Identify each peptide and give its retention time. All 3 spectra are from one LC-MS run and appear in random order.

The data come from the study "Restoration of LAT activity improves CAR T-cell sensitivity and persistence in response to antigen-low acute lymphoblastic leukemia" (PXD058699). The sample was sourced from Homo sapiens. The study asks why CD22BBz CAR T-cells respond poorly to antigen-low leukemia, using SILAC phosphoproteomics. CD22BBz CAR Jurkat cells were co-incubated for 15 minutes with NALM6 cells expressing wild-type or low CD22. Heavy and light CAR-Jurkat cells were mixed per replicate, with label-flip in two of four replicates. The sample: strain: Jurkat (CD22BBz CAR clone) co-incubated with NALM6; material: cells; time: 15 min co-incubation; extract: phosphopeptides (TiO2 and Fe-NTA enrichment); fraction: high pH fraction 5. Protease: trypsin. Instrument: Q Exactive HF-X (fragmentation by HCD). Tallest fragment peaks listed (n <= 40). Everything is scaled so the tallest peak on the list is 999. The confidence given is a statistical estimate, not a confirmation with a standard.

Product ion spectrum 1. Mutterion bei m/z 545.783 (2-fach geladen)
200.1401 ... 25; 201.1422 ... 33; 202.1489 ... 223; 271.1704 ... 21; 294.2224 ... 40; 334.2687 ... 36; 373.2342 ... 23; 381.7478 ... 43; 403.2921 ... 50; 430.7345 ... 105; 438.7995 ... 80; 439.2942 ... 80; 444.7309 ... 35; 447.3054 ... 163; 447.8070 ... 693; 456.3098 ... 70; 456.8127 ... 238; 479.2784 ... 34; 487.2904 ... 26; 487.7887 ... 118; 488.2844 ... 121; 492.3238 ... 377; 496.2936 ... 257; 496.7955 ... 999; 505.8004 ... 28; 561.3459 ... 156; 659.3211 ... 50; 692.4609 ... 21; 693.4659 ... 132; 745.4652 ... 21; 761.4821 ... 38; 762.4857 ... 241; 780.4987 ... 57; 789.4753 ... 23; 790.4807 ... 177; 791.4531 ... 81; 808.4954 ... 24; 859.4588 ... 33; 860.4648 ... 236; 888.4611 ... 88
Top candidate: K[Label:2H(4)]S[Phospho]K[Label:2H(4)]S[Phospho]PTLR[Label:13C(6)]
Probability correct: 99%
Fragment assignments:
b2-H3PO4	202.1489
y2	294.2224
b3-H3PO4	334.2687
y7-H3PO4^2	430.7345
y4	492.3238
prec-H3PO4^2	496.7955
y5-H3PO4	561.3459
y5	659.3211
y6-H3PO4	693.4659
y6	791.4531
y7-H3PO4	860.4648
RT (min): 0.6

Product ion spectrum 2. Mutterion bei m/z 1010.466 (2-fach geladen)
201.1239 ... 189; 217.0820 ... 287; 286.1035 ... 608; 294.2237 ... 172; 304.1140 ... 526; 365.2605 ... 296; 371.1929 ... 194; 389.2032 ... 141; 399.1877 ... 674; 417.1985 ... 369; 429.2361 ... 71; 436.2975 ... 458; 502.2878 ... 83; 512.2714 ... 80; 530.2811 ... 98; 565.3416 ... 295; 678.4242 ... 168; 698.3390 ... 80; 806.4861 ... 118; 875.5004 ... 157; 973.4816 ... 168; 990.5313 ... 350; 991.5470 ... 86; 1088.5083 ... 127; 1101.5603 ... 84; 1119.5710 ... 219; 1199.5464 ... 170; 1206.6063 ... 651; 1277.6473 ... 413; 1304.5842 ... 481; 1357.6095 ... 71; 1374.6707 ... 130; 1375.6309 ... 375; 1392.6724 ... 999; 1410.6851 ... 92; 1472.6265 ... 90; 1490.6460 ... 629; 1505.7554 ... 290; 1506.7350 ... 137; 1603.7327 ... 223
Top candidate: SESLIDASEDS[Phospho]QLEAAIR[Label:13C(6)]
Probability correct: 99%
Fragment assignments:
SL internal	201.1239
b2	217.0820
b3-H2O	286.1035
y2	294.2237
b3	304.1140
y3	365.2605
QLE internal	371.1929
a4	389.2032
b4-H2O	399.1877
b4	417.1985
SLID internal	429.2361
y4	436.2975
a5	502.2878
b5-H2O	512.2714
b5	530.2811
y5	565.3416
y6	678.4242
b7-H2O	698.3390
y7	806.4861
y8-H3PO4	875.5004
y8	973.4816
y9-H3PO4	990.5313
y9	1088.5083
y10-H3PO4	1119.5710
y10-H2O	1199.5464
y11-H3PO4	1206.6063
y12-H3PO4	1277.6473
y11	1304.5842
b13-H3PO4	1357.6095
y12	1375.6309
y13-H3PO4	1392.6724
y13-H2O	1472.6265
y13	1490.6460
y14-H3PO4	1505.7554
y14	1603.7327
RT (min): 102.2

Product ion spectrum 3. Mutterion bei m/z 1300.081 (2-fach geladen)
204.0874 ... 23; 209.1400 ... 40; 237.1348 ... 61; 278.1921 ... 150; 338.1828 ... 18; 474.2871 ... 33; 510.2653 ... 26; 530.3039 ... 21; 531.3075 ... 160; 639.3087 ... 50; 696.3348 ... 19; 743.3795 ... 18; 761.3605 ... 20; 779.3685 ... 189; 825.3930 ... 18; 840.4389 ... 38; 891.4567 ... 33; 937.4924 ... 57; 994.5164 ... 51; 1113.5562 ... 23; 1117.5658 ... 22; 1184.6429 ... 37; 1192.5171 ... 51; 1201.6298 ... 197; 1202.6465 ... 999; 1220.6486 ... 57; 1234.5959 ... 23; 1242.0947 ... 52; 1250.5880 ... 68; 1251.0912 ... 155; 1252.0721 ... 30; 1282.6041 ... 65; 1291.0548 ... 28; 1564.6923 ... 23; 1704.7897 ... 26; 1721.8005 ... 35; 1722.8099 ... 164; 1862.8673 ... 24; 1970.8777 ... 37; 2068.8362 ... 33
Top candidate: HVTTAEGT[Phospho]PGTTDQEGPPPDGPPEK[Label:2H(4)]
Probability correct: 98%
Fragment assignments:
a2	209.1400
b2	237.1348
b3	338.1828
y4	474.2871
b5	510.2653
y5	531.3075
b6	639.3087
b7	696.3348
y7	743.3795
b8-H3PO4	779.3685
y8	840.4389
y9	937.4924
y10	994.5164
y12-NH3	1234.5959
prec-H3PO4^2	1251.0912
b16-H3PO4	1564.6923
y17-H2O	1704.7897
y17	1722.8099
y19-H3PO4	1862.8673
b20-H3PO4	1970.8777
b20	2068.8362
RT (min): 41.8